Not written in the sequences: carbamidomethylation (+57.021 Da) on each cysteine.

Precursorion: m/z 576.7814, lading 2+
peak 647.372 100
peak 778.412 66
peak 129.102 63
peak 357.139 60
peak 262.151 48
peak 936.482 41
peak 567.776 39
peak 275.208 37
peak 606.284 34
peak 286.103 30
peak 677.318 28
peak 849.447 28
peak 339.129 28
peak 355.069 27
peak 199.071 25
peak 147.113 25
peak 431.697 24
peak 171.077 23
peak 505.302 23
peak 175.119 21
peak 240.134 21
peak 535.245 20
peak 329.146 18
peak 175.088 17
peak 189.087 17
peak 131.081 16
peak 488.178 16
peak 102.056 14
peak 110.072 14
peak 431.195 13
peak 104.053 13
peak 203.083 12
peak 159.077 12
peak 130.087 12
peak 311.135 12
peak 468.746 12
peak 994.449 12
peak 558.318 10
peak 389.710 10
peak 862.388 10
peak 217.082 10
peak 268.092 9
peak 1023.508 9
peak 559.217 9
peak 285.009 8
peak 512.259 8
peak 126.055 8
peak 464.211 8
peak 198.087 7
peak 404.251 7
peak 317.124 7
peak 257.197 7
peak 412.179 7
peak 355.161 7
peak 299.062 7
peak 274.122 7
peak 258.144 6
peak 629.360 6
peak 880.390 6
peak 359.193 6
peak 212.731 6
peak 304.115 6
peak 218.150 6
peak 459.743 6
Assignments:
  147.113 y1+ +K
  275.208 y2+ +K
  404.251 y3+ +E
  505.302 y4+ +T
  647.372 y6+ +AA
  778.412 y7+ +M
  389.710 y7++
  849.447 y8+ +A
  936.482 y9+ +S
  468.746 y9++
  1023.508 y10+ +S
  512.259 y10++
  217.082 b2+ +ES
  304.115 b3+ +S
  129.102 y1-H2O+
  130.087 y1-NH3+
  257.197 y2-H2O+
  558.318 y5-H2O+
  629.360 y6-H2O+
  459.743 y9-H2O++
  199.071 b2-H2O+
  286.103 b3-H2O+
  357.139 b4-H2O+
  488.178 b5-H2O+
  559.217 b6-H2O+
  102.056 a1+
  189.087 a2+
  567.776 precursor-H2O++
  131.081 int SA-CO
  159.077 int SA
  203.083 int AM
  240.134 int EK-H2O
  258.144 int EK
  274.122 int AMA
  359.193 int TEK
  104.053 immonium M
Possible identities:
1. ESSAMAATEKK (very high, 99%)
Molecular formula: C46H81N13O19S
Calculated monoisotopic mass: 1151.5492 Da
Mass error: -0.9 ppm
Taxon: Mus musculus
Measured neutral mass: 1151.548 Da

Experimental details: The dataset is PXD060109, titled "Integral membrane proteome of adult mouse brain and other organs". Organism(s): Mus musculus. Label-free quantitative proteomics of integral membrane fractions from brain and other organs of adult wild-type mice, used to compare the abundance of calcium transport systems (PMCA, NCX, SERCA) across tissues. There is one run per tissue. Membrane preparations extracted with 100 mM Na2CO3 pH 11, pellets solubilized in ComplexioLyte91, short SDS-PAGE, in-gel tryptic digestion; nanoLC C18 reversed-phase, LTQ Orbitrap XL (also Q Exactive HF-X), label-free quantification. Sample conditions: genotype: wild type; material: kidney; extract: integral membrane fraction (carbonate-extracted); time: adult. Protease: trypsin.